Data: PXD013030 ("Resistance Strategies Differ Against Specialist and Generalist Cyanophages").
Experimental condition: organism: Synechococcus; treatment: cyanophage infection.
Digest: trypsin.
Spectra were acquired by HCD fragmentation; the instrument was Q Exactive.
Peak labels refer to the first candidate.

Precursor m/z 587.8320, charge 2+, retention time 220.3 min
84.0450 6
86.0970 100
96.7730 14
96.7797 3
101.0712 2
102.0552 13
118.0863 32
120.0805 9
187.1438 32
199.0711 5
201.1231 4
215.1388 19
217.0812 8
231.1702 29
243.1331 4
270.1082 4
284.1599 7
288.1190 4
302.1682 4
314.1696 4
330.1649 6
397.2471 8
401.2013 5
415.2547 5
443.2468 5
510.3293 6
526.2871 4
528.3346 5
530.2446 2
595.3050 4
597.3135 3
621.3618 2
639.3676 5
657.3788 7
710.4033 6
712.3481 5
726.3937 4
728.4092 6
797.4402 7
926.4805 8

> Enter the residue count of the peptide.
11 residues.

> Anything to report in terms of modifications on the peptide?
The answer is no.

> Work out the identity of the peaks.
118.0863 y1+ +V; 231.1702 y2+ +L; 215.1388 b2+ +TL; 302.1682 b3+ +S; 415.2547 b4+ +L; 528.3346 b5+ +L; 657.3788 b6+ +E; 728.4092 b7+ +A; 284.1599 b3-H2O+; 397.2471 b4-H2O+; 510.3293 b5-H2O+; 639.3676 b6-H2O+; 710.4033 b7-H2O+; 797.4402 b8-H2O+; 926.4805 b9-H2O+; 187.1438 a2+; 199.0711 SE-H2O internal; 201.1231 LS internal; 217.0812 SE internal; 243.1331 LE internal; 270.1082 EAS-H2O internal; 288.1190 EAS internal; 314.1696 LEA internal; 330.1649 SEL internal; 401.2013 LEAS internal; 443.2468 SLLE internal; 84.0450 immonium E-H2O; 86.0970 immonium L/I; 102.0552 immonium E

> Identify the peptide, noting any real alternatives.
1. TLSLLEASELV [99%]

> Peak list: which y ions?
y1 and y2.

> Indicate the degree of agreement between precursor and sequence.
The calculated m/z comes out at 587.8319, for an error of +0.2 ppm.